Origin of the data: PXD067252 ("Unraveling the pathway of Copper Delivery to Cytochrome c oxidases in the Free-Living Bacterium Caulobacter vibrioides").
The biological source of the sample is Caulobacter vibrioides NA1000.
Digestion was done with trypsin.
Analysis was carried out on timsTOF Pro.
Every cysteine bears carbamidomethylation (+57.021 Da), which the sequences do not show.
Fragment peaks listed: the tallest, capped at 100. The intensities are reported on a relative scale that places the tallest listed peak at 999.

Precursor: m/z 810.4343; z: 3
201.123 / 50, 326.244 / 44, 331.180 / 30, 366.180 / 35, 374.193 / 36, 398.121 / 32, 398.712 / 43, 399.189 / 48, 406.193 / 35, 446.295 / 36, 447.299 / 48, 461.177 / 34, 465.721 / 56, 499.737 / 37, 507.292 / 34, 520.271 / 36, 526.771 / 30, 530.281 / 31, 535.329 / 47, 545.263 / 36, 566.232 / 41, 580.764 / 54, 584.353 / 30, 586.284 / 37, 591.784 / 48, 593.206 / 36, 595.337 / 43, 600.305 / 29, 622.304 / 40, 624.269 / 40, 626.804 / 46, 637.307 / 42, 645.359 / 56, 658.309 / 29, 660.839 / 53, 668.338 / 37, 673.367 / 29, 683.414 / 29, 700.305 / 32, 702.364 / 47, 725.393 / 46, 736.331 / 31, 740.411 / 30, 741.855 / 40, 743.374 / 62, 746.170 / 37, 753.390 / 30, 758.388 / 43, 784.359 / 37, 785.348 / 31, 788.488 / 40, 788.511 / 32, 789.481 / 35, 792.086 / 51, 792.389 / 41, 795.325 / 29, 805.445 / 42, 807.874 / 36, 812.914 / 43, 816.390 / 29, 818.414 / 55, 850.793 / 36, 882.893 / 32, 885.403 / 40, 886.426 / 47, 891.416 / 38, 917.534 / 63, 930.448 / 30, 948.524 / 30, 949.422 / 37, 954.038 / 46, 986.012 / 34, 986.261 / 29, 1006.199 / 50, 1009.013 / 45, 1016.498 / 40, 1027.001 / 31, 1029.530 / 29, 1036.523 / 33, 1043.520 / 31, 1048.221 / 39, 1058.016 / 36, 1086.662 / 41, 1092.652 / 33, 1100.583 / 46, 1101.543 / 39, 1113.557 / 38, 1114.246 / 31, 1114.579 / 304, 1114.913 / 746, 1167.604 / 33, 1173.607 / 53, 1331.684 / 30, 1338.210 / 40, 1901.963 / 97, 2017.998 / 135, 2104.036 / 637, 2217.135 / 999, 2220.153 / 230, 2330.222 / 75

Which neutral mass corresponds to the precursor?
Using (m/z − 1.00728) × 3, the mass is 2428.281 Da.

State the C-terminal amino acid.
The residue is lysine (K).

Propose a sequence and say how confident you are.
VILSDTEEHIDFLETQLSLVK - 99%

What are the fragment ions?
- y19, 2217.14
- y18, 2104.04
- y16, 1901.96
- y20, 2330.22
- y8, 917.53
- b11^2, 626.80
- y17^2, 1009.01
- b3, 326.24
- b7, 758.39
- y7, 788.49
- y4, 446.30
- internal HID, 366.18
- y9-NH3^2, 507.29
- b18-H2O^2, 1027.00
- y18-H2O^2, 1043.52